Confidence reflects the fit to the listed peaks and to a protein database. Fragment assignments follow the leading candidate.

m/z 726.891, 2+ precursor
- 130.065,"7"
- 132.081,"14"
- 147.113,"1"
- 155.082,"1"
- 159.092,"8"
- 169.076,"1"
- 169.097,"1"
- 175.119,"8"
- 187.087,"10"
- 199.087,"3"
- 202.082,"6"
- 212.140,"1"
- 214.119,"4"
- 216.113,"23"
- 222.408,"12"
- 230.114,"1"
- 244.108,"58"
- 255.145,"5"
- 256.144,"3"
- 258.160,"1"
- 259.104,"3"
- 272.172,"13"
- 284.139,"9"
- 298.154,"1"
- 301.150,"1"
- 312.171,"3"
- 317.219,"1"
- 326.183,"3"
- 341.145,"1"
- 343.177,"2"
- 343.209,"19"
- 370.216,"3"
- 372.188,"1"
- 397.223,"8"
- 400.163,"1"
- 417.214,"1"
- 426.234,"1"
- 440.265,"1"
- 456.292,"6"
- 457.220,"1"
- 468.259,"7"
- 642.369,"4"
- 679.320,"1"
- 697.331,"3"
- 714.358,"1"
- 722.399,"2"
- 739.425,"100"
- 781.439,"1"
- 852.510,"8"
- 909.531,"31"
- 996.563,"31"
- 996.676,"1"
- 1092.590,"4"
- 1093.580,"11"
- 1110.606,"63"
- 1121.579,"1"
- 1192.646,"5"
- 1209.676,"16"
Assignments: Imm-W = 159.092 | internal-AP = 169.097 | y1 = 175.119 | internal-NS = 202.082 | internal-VN = 214.119 | a2 = 216.113 | b2 = 244.108 | y2-NH3 = 255.145 | internal-PW-CO = 256.144 | internal-NSG = 259.104 | y2 = 272.172 | internal-PW = 284.139 | internal-VNS = 301.150 | y3-NH3 = 326.183 | b3 = 343.177 | y3 = 343.209 | y6^2 = 370.216 | internal-NSGL = 372.188 | internal-LPW = 397.223 | y4 = 456.292 | b4 = 457.220 | internal-PWIA = 468.259 | y5 = 642.369 | b7-NH3 = 697.331 | b7 = 714.358 | y6-NH3 = 722.399 | y6 = 739.425 | y7 = 852.510 | y8 = 909.531 | y9 = 996.563 | y10-H2O = 1092.590 | y10-NH3 = 1093.580 | y10 = 1110.606 | y11-NH3 = 1192.646 | y11 = 1209.676
Candidates:
1. GWVNSGLPWIAPR (confidence 0.99)
PTMs: none
Molecular formula: C69H101N19O16
Matched intensity: 87%
Backbone bonds with an ion: 11 of 12
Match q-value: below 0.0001
Protein match: Uncharacterized protein At4g01050 family (KK1_002305, A0A151SMS0)
Order not shown by the fragments: G1-W2

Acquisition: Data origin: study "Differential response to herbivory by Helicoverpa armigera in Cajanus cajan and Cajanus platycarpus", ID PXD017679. The origin of the sample is Cajanus cajan. The sample: material: leaf. Digested with trypsin. The spectra were recorded on Q Exactive HF.